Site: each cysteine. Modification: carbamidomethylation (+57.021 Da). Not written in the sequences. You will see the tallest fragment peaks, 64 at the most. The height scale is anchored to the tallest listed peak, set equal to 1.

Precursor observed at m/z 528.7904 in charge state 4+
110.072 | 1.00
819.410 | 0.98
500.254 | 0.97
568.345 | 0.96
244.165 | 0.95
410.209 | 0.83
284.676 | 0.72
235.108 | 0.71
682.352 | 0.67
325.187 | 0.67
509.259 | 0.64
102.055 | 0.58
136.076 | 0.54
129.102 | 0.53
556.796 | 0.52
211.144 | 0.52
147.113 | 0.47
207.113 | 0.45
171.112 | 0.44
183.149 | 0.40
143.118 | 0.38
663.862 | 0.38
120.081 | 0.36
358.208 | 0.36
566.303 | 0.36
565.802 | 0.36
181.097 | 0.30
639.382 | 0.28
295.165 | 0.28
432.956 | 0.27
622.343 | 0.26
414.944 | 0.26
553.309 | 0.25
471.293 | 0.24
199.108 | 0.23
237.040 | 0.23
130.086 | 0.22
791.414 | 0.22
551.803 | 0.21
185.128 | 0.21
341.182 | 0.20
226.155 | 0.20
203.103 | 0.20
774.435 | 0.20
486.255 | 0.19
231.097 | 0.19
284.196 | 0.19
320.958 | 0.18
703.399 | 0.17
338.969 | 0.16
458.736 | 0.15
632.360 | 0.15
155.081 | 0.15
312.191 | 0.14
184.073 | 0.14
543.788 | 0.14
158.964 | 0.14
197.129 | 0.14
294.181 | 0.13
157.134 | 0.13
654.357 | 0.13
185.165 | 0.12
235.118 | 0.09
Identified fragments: [(147.11, "y1"), (244.17, "y2"), (358.21, "y3"), (471.29, "y4"), (568.35, "y5"), (284.68, "y5++"), (639.38, "y6"), (553.31, "b5"), (682.35, "b6"), (819.41, "b7"), (410.21, "b7++"), (458.74, "b8++"), (509.26, "b9++"), (565.80, "b10++"), (622.34, "b11++"), (129.10, "y1-H2O"), (130.09, "y1-NH3"), (226.16, "y2-H2O"), (341.18, "y3-NH3"), (120.08, "b2-NH3++"), (500.25, "b9-H2O++"), (556.80, "b10-H2O++"), (663.86, "b12-H2O++"), (654.36, "a6"), (791.41, "a7"), (143.12, "internal VA-CO"), (171.11, "internal VA"), (181.10, "internal PT-H2O"), (183.15, "internal PL-CO"), (199.11, "internal PT"), (203.10, "internal TE-CO"), (211.14, "internal PL"), (231.10, "internal TE"), (235.12, "internal HP"), (294.18, "internal PTL-H2O"), (312.19, "internal PTL"), (325.19, "internal PLN"), (102.06, "imm(E)"), (110.07, "imm(H)"), (566.30, "b10++ iso1")]
Proposed peptide: RVAPEEHPTLLTEAPLNPK
Probability correct: 99%
Alternative assignments: none close
Theoretical neutral mass: 2111.1375 Da; Error: -2.4 ppm; Matched intensity: 77%; Cleavages seen: 13 of 18; Measured neutral mass: 2111.132 Da; Order not shown by the fragments: R1-E5, T12-E13

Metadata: Sample species: Rattus norvegicus. Experimental condition: method: nanoLC-MS/MS, data-dependent acquisition, label-free. enzyme=trypsin.